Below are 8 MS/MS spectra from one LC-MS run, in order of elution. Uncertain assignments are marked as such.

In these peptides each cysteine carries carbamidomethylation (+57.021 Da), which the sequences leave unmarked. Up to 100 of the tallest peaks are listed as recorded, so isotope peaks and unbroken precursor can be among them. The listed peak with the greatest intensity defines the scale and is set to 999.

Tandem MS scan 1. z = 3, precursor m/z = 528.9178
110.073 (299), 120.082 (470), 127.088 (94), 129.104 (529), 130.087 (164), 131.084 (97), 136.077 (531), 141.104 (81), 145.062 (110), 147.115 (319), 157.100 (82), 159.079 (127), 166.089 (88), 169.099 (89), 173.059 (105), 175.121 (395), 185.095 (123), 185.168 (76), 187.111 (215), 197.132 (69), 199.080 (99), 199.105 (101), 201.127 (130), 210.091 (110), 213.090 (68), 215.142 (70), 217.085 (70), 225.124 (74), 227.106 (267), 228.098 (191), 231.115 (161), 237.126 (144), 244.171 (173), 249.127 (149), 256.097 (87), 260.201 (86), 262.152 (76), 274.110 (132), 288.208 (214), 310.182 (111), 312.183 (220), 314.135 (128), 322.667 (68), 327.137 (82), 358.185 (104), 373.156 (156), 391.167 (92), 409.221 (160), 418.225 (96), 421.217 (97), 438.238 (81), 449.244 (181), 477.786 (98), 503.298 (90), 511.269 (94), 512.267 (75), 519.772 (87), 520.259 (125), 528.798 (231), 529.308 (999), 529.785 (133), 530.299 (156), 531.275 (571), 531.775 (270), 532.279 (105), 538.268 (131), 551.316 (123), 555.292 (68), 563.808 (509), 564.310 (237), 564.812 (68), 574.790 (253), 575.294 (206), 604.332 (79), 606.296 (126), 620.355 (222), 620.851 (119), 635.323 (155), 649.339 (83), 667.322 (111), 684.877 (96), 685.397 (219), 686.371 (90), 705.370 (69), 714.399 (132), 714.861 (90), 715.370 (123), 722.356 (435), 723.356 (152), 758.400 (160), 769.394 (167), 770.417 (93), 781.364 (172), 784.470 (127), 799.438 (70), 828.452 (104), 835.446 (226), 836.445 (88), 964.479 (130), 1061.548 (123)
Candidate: DGTYSPEISWHHR
Confidence in the match: confident, 99%
Modifications: none | Chemical formula: C70H97N21O22 | Precursor neutral mass: 1583.732 Da
Peaks accounted for: y8²⁺ 531.275 | immonium Y 136.077 | y5 722.356 | y1 175.121 | immonium H 110.073 | y8²⁺ 13C 531.775 | y9²⁺ 574.790 | y6 835.446 | y2 312.183 | y9²⁺ 13C 575.294 | y3 449.244 | y6-H2O²⁺ 409.221 | y4 635.323 | y5 13C 723.356 | b3 274.110 | y7 964.479 | y8 1061.548 | a2 145.062 | b2 173.059 | y8²⁺ 13C2 532.279 | y6²⁺ 418.225 | y6 13C 836.445 | b3-H2O 256.097 | y3²⁺ 225.124

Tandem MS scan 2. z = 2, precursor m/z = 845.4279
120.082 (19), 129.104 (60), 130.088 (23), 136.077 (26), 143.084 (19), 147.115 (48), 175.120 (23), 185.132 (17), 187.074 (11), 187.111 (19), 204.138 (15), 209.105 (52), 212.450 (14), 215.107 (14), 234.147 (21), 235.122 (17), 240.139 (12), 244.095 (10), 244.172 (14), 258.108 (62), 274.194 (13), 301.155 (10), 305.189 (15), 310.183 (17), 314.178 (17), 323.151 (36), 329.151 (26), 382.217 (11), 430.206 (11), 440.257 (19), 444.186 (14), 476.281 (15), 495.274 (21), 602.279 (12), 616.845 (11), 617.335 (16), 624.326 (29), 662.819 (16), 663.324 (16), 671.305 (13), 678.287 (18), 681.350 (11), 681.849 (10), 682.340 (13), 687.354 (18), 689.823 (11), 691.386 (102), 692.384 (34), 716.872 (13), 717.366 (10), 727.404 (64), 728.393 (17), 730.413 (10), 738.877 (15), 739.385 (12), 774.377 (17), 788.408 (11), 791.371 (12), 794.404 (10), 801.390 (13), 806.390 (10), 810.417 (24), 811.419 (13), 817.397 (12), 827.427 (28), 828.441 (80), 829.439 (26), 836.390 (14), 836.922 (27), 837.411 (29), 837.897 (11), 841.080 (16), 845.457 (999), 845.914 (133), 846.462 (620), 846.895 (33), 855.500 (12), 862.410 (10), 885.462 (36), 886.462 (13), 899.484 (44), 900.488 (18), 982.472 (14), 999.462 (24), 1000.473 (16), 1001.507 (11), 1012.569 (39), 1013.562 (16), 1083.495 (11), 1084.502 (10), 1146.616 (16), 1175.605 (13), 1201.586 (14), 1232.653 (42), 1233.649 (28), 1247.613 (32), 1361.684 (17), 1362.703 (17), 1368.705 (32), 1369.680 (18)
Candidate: AADAEGYLAHPVNAYK
Confidence in the match: confident, 99%
Modifications: none | Chemical formula: C76H112N20O24 | Precursor neutral mass: 1688.841 Da
Peaks accounted for: y6 691.386 | y7 828.441 | b3 258.108 | y1-H2O 129.104 | y1 147.115 | y8 899.484 | y11 1232.653 | y9 1012.569 | y6 13C 692.384 | y11 13C 1233.649 | precursor-NH3²⁺ 836.922 | y7 13C 829.439 | b4 329.151 | immonium Y 136.077 | b10 999.462 | y1-NH3 130.088 | b2 143.084 | y8 13C 900.488 | b7 678.287 | y2 310.183 | y12 1361.684 | y14²⁺ 774.377 | b10 13C 1000.473 | y13²⁺ 716.872 | y10 1175.605 | y15-NH3²⁺ 801.390 | b8 791.371 | y12²⁺ 681.350 | b9 862.410 | a4 301.155 | y12²⁺ 13C 681.849

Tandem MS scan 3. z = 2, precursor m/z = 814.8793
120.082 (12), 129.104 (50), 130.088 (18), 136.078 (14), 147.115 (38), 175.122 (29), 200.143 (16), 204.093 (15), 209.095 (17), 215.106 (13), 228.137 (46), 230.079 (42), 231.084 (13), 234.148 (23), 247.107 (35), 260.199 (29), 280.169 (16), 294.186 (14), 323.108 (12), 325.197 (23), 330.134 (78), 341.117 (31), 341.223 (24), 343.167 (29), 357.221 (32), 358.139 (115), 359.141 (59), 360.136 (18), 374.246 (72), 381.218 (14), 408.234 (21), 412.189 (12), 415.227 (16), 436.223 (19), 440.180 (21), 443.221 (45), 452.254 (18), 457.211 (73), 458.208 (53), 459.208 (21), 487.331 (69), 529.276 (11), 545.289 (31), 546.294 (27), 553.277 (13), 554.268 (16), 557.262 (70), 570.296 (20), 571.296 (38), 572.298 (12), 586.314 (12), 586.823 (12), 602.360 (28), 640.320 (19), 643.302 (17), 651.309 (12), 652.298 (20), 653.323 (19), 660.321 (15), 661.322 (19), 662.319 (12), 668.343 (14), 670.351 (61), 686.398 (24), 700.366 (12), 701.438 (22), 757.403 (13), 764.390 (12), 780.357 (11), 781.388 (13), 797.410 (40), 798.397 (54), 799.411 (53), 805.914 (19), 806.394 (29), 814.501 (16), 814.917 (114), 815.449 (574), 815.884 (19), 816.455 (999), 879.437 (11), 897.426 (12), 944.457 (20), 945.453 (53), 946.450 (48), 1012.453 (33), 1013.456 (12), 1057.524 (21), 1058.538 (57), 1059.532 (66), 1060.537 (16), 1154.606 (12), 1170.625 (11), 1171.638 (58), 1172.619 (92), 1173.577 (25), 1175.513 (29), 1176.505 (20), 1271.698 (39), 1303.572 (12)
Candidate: EPVQYDEQGMAFSK
Confidence in the match: fairly confident, 90%
Modifications: none | Chemical formula: C71H105N17O25S | Precursor neutral mass: 1627.744 Da
Peaks accounted for: y1-H2O 129.104 | y1 147.115 | y9 1012.453 | y10 1175.513 | y2 234.148 | y11²⁺ 652.298 | b4-H2O 436.223 | y6 640.320 | y4 452.254 | y1-NH3 130.088 | b2-H2O 209.095 | immonium Y 136.078 | y3 381.218 | y9 13C 1013.456 | immonium F 120.082 | y8 897.426 | y11 1303.572

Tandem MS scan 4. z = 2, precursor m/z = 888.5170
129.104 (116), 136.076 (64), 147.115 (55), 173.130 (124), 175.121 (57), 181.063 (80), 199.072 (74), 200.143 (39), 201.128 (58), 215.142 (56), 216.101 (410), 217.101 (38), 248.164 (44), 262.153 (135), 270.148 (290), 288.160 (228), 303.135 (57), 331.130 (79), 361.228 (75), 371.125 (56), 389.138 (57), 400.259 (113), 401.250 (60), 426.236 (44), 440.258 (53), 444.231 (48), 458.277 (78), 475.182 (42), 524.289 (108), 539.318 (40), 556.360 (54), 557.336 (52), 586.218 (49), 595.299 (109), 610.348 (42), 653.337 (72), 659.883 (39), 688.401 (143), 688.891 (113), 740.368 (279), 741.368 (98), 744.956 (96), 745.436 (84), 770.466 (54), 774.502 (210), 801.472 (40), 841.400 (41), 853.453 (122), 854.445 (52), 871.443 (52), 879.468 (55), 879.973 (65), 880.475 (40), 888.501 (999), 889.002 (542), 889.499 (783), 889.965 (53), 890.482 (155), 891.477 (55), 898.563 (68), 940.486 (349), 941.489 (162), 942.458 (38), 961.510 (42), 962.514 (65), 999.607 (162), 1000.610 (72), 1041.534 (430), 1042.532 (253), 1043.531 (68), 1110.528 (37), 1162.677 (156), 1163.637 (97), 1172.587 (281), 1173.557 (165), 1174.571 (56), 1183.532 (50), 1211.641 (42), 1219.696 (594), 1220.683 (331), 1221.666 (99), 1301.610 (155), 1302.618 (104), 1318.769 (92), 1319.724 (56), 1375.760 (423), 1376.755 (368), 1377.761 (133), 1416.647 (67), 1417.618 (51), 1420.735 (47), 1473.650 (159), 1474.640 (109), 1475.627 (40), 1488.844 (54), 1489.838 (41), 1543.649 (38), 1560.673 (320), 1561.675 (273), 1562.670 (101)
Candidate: SSLIGVGYTQTLRPGVK
Confidence in the match: confident, 99%
Modifications: none | Chemical formula: C79H134N22O24 | Precursor neutral mass: 1775.019 Da
Peaks accounted for: y11 1219.696 | y13 1375.760 | y13 13C 1376.755 | b12 1220.683 | b3-H2O 270.148 | b3 288.160 | y9 999.607 | y10 1162.677 | y13²⁺ 688.401 | y13 13C2 1377.761 | y1-H2O 129.104 | y4 400.259 | b13²⁺ 688.891 | y12 1318.769 | y9 13C 1000.610 | y8 898.563 | immonium Y 136.076 | b4 401.250 | y1 147.115 | y5 556.360 | y14 1488.844 | b5-H2O 440.258 | b6 557.336 | y11²⁺ 610.348 | y14 13C 1489.838 | b6-H2O 539.318 | y15²⁺ 801.472 | y12²⁺ 659.883

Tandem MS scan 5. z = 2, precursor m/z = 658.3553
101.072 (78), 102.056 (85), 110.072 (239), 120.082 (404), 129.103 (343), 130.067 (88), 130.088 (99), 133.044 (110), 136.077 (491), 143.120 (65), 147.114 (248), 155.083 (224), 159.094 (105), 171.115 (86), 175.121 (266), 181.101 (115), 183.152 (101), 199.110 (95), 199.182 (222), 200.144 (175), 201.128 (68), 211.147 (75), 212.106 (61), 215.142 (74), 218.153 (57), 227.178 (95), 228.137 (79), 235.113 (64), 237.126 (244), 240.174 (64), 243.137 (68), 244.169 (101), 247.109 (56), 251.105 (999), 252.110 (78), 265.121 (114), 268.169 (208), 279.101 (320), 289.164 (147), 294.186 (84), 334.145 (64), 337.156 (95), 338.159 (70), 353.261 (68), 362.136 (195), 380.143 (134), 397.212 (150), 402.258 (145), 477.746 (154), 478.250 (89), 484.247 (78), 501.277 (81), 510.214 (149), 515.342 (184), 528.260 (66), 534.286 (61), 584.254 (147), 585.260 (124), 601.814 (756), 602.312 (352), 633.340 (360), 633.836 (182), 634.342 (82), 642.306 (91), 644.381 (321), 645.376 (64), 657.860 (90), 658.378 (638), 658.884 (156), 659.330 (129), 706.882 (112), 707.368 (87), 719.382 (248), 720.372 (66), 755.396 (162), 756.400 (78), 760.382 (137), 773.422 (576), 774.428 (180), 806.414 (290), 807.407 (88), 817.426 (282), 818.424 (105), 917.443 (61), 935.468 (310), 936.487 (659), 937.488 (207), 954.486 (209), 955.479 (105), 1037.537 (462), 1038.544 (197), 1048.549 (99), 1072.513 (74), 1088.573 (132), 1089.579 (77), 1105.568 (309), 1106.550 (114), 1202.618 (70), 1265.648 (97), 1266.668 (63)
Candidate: IPGIESPFEQAK
Confidence in the match: confident, 99%
Modifications: none | Chemical formula: C60H94N14O19 | Precursor neutral mass: 1314.696 Da
Peaks accounted for: y11²⁺ 601.814 | immonium F 120.082 | y11²⁺ 13C 602.312 | y1-H2O 129.103 | y8 935.468 | y10 1105.568 | y7 806.414 | y6 719.382 | y1 147.114 | b3 268.169 | y2-H2O 200.144 | internal-PGIE 397.212 | a2 183.152 | y9 1048.549 | y1-NH3 130.088 | immonium E 102.056 | immonium Q 101.072 | internal-PGIES 484.247 | b2 211.147 | y11 1202.618 | y2-NH3 201.128 | a3 240.174 | y8-H2O 917.443 | y2 218.153

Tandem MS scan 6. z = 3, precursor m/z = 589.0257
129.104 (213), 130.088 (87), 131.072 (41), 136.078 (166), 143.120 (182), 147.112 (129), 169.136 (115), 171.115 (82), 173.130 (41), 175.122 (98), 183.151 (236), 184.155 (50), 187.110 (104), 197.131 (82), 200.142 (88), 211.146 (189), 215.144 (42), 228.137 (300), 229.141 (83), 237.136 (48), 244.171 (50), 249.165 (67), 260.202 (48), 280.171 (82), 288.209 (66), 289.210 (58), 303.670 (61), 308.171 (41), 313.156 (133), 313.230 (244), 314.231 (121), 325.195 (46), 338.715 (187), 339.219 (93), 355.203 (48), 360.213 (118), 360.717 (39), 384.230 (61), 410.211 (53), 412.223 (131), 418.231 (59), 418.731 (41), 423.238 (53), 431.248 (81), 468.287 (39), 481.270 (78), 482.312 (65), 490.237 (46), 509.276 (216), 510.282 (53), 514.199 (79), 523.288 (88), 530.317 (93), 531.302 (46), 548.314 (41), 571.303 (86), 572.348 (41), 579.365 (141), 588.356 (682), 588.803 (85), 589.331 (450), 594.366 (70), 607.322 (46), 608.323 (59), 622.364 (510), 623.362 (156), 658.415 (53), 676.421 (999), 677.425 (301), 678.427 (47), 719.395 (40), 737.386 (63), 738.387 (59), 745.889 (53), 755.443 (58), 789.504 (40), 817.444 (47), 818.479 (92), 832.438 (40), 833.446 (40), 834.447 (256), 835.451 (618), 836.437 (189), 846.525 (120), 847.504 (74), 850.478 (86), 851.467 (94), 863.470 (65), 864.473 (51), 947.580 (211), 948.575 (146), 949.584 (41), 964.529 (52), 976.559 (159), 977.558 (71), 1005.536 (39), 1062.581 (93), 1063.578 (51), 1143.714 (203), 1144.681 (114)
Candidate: LPPSGAVPVTGIPPHVVK
Confidence in the match: confident, 99%
Modifications: none | Chemical formula: C83H137N21O21 | Precursor neutral mass: 1764.055 Da
Peaks accounted for: y6 676.421 | b7 622.364 | y6 13C 677.425 | internal-GAV 228.137 | a2 183.151 | internal-PPSGAV 509.276 | y1-H2O 129.104 | y9 947.580 | y11 1143.714 | b2 211.146 | y6²⁺ 338.715 | b11 976.559 | b7 13C 623.362 | y5 579.365 | internal-PSGA 313.156 | internal-PSGAV 412.223 | y1 147.112 | y8 846.525 | y6²⁺ 13C 339.219 | internal-PPHVV 530.317 | b9 818.479 | b6 523.288 | y1-NH3 130.088 | internal-GAV 13C 229.141 | b11 13C 977.558 | a7 594.366 | y4 482.312 | internal-PPSGAV 13C 510.282 | a2 13C 184.155 | internal-PVTG 355.203 | y6 13C2 678.427 | y3²⁺ 173.130 | y11²⁺ 572.348 | y7 789.504 | b8 719.395 | internal-PVTGI 468.287

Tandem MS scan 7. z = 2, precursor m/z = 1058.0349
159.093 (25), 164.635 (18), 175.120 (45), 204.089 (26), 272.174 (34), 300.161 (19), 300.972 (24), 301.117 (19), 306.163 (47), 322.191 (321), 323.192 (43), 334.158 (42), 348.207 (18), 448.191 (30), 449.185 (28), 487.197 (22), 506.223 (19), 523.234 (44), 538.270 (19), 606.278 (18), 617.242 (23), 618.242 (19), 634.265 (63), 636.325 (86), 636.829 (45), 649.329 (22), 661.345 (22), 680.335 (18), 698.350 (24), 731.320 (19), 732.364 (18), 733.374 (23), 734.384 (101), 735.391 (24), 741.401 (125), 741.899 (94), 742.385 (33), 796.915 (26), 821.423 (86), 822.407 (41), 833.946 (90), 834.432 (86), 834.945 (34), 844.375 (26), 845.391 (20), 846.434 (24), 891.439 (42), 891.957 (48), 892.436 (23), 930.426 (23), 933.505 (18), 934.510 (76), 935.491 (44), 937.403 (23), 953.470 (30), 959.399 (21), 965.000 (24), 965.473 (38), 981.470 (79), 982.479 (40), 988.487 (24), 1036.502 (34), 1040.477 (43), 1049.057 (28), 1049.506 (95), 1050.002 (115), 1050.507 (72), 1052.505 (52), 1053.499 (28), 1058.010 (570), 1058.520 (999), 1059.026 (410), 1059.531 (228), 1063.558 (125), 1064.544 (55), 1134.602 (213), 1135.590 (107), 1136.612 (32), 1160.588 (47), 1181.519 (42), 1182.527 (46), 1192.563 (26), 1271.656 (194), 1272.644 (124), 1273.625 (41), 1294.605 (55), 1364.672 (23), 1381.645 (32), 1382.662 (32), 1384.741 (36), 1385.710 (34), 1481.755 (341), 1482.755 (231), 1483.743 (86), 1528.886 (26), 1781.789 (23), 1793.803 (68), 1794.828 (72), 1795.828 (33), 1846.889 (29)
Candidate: WFN[+0.9840]GQPIHAELSPVTDFR
Confidence in the match: confident, 99%
Modifications: deamidation on N3 | Chemical formula: C98H139N25O28 | Precursor neutral mass: 2114.055 Da
Peaks accounted for: y13 1481.755 | y2 322.191 | y13 13C 1482.755 | y10 1134.602 | y11 1271.656 | y13²⁺ 741.401 | y9 1063.558 | precursor-NH3²⁺ 13C 1050.002 | y6 734.384 | precursor-NH3²⁺ 1049.506 | y13²⁺ 13C 741.899 | y15²⁺ 833.946 | y7 821.423 | y11²⁺ 636.325 | b8 981.470 | y8 934.510 | precursor-NH3²⁺ 13C2 1050.507 | b5 634.265 | b11 1294.605 | b9 1052.505 | a2 306.163 | b10 13C 1182.527 | y1 175.120 | y11²⁺ 13C 636.829 | y2 13C 323.192 | b10 1181.519 | y16²⁺ 891.439 | b2 334.158 | b8 13C 982.479 | y12 1384.741 | b12 1381.645 | a8 953.470 | b3 449.185 | y14-NH3²⁺ 796.915 | immonium W 159.093 | y17²⁺ 965.000 | y6 13C 735.391 | b5-NH3 617.242 | y4 538.270 | b6 731.320 | internal-N[+0.9840]GQ 301.117 | internal-PIH 348.207

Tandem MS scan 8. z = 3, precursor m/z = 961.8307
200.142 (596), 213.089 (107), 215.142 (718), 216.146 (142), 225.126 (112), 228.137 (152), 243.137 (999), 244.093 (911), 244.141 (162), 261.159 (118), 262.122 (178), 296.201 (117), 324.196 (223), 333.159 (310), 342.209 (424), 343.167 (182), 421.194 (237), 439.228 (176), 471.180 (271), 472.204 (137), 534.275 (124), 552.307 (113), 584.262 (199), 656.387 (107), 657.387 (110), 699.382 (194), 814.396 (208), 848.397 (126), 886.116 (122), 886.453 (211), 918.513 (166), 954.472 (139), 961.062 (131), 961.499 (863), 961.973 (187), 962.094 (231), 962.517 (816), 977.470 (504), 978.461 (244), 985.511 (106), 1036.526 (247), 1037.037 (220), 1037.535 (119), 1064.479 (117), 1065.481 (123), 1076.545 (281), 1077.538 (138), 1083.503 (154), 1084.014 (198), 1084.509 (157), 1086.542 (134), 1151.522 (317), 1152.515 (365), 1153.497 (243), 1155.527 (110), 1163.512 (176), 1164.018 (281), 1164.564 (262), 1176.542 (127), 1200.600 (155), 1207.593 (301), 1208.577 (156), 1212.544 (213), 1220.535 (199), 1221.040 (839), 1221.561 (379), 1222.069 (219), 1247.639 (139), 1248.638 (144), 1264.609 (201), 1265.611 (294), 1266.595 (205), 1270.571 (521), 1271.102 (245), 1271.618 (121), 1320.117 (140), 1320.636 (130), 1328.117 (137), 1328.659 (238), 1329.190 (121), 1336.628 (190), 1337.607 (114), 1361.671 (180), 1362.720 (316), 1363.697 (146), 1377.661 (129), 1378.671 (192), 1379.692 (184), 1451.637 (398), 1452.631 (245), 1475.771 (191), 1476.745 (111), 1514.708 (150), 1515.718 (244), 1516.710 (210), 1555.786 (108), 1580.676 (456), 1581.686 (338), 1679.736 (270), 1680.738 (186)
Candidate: NLPDEEIFQQLNQLNSLHQETIMK picked at isotope +1
Confidence in the match: doubtful, 30%
Precursor neutral mass: 2882.470 Da (M+1 peak)
Peaks accounted for: a2 200.142 | y17²⁺ 1036.526 | y21-NH3²⁺ 1271.102 | y10 1200.600 | b2 228.137 | y16-NH3²⁺ 954.472 | y9 1086.542 | y13 1555.786

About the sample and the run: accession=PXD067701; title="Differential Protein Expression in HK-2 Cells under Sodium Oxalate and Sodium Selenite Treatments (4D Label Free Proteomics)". This sample is of Homo sapiens origin. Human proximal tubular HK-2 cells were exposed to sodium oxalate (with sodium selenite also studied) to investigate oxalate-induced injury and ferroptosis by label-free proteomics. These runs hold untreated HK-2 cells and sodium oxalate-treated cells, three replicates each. Experimental condition: strain: HK-2; material: cells; treatment: sodium oxalate. Cleavage enzyme: trypsin. Instrument used: Q Exactive. Fragmentation used: HCD.